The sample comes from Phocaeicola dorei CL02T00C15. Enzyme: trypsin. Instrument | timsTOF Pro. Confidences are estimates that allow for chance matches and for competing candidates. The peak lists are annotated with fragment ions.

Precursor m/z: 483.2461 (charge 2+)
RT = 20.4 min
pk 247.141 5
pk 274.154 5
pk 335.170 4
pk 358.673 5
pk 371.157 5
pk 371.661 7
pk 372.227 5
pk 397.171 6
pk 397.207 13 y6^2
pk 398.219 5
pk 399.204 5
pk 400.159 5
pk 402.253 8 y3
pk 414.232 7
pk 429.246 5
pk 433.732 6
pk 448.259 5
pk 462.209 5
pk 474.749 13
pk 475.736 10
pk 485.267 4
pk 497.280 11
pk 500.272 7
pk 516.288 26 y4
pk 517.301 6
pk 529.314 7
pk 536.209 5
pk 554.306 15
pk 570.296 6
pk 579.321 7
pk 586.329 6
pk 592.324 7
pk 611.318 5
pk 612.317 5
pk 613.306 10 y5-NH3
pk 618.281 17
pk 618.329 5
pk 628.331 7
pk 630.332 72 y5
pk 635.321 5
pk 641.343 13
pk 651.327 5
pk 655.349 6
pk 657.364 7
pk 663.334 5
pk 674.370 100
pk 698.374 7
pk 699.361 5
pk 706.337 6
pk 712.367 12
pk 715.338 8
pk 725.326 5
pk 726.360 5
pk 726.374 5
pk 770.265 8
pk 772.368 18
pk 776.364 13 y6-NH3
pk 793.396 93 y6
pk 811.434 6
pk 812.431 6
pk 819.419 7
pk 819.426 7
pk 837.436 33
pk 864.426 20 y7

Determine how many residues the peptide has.
Peptide length = 8 residues.

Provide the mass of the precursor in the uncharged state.
(m/z − 1.00728) × 2 = 964.478 Da.

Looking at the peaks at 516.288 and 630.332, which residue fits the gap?
Observed difference: 114.044. Matching residue: asparagine (N). Residue mass: 114.043.

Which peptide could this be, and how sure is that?
TAYNNNIR
Confidence: secure, 98%
Probable co-eluting peptide: KYPESTLK/2 at m/z 483.27, with 674.370: y6; 706.337: b6; 819.426: b7; 837.436: y7